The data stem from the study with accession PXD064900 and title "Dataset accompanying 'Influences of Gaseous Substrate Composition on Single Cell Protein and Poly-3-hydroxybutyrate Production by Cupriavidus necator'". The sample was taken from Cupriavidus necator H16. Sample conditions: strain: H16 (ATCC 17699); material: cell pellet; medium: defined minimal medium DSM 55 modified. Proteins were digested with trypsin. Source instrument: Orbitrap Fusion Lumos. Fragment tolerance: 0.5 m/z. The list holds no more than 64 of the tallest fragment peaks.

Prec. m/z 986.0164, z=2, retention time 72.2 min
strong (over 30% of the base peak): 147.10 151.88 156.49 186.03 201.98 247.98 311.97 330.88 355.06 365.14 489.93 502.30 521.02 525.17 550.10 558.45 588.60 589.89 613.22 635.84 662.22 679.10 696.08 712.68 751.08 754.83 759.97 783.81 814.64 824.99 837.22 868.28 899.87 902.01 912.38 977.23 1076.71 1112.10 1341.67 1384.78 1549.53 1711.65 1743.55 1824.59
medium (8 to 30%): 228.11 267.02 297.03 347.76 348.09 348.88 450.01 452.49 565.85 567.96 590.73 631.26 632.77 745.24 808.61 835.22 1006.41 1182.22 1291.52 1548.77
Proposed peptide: ARAAISALTGENADQNAGIK (99%)
Modifications: none
Formula: C81H139N27O30
Precursor error: +0.1 ppm
Backbone bonds with an ion: 6 of 19
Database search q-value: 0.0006
From protein: Chaperonin GroEL (groEL, Q0KDR7)
Order not shown by the fragments: A1-R2, A4-A13, N16-I19
What each peak is: p-H2O++ = 977.23, y17++ = 837.22, y1+ = 147.10, y5+ = 502.30, b14+ = 1341.67, y7+ = 745.24, b2+ = 228.11